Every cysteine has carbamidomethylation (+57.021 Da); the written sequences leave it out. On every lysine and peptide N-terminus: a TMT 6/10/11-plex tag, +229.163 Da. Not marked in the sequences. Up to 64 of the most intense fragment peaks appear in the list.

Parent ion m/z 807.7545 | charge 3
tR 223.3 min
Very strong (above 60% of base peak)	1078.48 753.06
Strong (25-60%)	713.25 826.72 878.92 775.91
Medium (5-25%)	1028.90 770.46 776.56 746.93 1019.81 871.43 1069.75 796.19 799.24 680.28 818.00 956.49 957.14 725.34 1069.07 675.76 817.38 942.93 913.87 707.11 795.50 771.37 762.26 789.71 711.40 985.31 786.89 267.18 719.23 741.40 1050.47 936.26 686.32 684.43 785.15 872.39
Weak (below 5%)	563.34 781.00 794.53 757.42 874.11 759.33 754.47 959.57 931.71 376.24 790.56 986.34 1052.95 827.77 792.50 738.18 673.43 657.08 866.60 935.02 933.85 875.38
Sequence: ILLDQGQTHSVETPYGSVTF
Estimated probability: 99%
Mods: only the fixed ones; Formula: C106[13C]4H170N25[15N]O35; Precursor mass error: -0.4 ppm; Explained intensity: 48%; Measured neutral mass: 2420.242 Da; Specificity: one end was not made by the enzyme; Order not fixed by the main ion series: I1-D4, Q5-Q7, T8-V11, G16-S17, T19-F20
Peak assignments:
- y(2), 267.18
- y(6), 673.43
- b(4), 684.43
- b(11)(2+), 711.40
- y(13)(2+), 713.25
- y(7), 770.46
- y(7) M+1, 771.37
- b(12)(2+), 775.91
- b(5)-H2O, 794.53
- b(5)-NH3, 795.50
- b(13)-H2O(2+), 817.38
- b(13)(2+), 826.72
- y(8), 871.43
- y(8) M+1, 872.39
- b(15)(2+), 956.49
- b(17)-H2O(2+), 1019.81
- b(17)(2+), 1028.90
- b(18)-H2O(2+), 1069.07
- b(18)(2+), 1078.48

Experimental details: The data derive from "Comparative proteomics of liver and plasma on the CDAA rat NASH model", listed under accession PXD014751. Biological source: Rattus norvegicus. Recorded for this sample: strain: Han Wistar (RjHan:WI); time: 12 weeks on diet; diet: CDAA and CSAA animals mixed in one TMT plex. Cleaved with trypsin. Measured on Orbitrap Fusion Lumos (CID). Fragment m/z values are accurate only to about 0.5.